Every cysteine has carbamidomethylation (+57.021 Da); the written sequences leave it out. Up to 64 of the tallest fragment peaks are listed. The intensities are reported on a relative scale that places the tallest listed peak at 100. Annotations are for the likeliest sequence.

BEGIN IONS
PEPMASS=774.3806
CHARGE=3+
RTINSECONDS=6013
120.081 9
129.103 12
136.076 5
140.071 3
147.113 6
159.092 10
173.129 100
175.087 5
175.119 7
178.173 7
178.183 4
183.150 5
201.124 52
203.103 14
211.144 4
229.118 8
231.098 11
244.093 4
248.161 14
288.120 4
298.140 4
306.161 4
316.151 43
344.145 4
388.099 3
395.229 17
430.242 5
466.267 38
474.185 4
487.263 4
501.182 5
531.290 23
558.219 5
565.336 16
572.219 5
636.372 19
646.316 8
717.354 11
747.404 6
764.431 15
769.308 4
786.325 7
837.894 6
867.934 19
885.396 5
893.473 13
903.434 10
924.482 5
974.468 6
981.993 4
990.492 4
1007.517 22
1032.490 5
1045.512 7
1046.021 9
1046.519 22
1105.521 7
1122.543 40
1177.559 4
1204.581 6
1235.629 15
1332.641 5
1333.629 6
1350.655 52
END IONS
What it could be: unassigned

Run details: The protease here was trypsin. Acquired on Orbitrap Fusion Lumos with HCD.